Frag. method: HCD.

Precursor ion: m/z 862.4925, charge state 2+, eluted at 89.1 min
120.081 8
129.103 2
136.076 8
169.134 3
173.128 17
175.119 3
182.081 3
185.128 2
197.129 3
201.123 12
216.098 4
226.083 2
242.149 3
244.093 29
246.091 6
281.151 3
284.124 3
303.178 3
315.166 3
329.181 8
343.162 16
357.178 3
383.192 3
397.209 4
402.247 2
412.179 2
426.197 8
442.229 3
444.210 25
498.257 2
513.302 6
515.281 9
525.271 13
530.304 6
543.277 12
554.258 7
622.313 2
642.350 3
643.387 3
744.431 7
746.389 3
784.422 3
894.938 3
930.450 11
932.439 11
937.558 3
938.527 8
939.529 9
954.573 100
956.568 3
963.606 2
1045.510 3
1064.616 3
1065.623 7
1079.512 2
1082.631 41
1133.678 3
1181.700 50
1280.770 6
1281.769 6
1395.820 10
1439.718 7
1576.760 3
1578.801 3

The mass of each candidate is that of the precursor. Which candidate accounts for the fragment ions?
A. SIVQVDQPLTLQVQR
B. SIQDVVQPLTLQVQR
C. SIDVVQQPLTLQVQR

B

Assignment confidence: high
Annotated peaks: 175.119 y1+, 303.178 y2+, 402.247 y3+, 530.304 y4+, 643.387 y5+, 744.431 y6+, 954.573 y8+, 1082.631 y9+, 1181.700 y10+, 1280.770 y11+, 201.123 b2+, 329.181 b3+, 444.210 b4+, 543.277 b5+, 642.350 b6+, 1064.616 y9-H2O+, 426.197 b4-H2O+, 525.271 b5-H2O+, 173.128 a2+, 515.281 a5+, 216.098 int. QD-CO, 242.149 int. IQ, 244.093 int. QD, 343.162 int. QDV, 357.178 int. IQD, 442.229 int. QDVV, 1281.769 y11+ isotope